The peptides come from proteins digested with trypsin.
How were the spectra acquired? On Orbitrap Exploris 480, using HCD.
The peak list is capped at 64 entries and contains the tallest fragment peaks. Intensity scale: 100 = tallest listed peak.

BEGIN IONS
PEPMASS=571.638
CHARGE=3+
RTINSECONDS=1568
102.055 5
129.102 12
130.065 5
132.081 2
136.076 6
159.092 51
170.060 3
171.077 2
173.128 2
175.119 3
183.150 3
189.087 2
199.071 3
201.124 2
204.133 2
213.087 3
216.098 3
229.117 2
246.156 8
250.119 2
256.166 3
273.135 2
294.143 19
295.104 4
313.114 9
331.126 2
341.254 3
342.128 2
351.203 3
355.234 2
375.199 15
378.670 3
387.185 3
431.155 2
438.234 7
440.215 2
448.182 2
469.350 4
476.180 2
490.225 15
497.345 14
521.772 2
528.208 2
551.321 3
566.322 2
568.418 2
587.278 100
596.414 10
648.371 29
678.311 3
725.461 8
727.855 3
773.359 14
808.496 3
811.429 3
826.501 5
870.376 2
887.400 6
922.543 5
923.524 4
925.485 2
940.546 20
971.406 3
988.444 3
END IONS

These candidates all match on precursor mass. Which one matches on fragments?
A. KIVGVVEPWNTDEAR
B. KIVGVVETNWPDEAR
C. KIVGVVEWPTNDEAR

Best fit: B

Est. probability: 99%
Peak identities:
102.055: imm(E)
159.092: imm(W)
175.119: y1
201.124: internal VE-CO
213.087: internal PD
216.098: internal TN
229.117: internal VE
246.156: y2
256.166: internal VGV
294.143: y5 2+
341.254: b3
342.128: internal PDE
355.234: internal VGVV
375.199: y3
378.670: y6-NH3 2+
387.185: y6 2+
469.350: a5
490.225: y4
497.345: b5
528.208: internal WPDE
568.418: a6
587.278: y5
596.414: b6
678.311: y12-NH3 2+
725.461: b7
727.855: y13-NH3 2+
773.359: y6
808.496: b8-H2O
826.501: b8
870.376: y7-NH3
887.400: y7
922.543: b9-H2O
923.524: b9-NH3
940.546: b9
988.444: y8
Probably co-isolated: ESNYPLSFGK [z=2] - y2 204.133, b3 331.126, y3 351.203, y4 438.234, y5 551.321, y6 648.371